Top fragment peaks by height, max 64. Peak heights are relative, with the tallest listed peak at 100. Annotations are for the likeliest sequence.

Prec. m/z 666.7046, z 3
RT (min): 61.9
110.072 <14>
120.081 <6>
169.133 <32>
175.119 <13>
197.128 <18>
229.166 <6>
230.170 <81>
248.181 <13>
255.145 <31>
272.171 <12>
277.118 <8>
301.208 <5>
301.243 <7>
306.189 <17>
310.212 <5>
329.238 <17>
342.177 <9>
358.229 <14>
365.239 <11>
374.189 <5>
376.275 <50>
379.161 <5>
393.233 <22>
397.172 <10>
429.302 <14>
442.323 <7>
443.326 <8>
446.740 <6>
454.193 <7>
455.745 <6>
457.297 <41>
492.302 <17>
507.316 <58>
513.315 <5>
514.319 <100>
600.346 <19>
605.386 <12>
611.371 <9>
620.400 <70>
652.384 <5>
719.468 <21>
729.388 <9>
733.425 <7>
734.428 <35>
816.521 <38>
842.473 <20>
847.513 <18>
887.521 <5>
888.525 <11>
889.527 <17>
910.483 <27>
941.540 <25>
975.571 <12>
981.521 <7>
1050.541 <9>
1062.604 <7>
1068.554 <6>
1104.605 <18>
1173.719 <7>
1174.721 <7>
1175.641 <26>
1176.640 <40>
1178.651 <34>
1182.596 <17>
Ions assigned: 376.275 y1 +K[+229.1629], 507.316 y2 +M, 620.400 y3 +L, 719.468 y4 +V, 816.521 y5 +P, 301.208 b1 +[+229.1629]-A, 358.229 b2 +G, 457.297 b3 +V, 514.319 b4 +G, 611.371 b5 +P, 910.483 b8 +PSD, 981.521 b9 +A, 1068.554 b10 +S, 1182.596 b11 +N, 1050.541 b10-H2O, 429.302 a3, 310.212 PVL internal, 397.172 PPSD internal, 230.170 whole tag
Candidate: [+229.1629]-AGVGPPSDASNPVLMK[+229.1629] (0.99)
Mods: a TMT 6/10/11-plex tag on the N-terminus and a TMT 6/10/11-plex tag on K16 | Calculated mass: 1997.1021 Da | Mass error: -5.1 ppm | Intensity explained: 48% | Protein: Titin (TTN, A0A5F5PKC5) | Species: Equus caballus | Measured neutral mass: 1997.092 Da | Residues the ladder does not order: P6-D8

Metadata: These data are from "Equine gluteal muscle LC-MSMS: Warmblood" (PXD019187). The sample was prepared from Equus caballus. Recorded for this sample: strain: Warmblood; material: gluteus medius muscle; mixed groups: myofibrillar myopathy and control horses in one TMT10 set; extract: RIPA buffer protein extract, tryptic peptides. The digesting enzyme was trypsin. Mass spectrometer used: Q Exactive HF.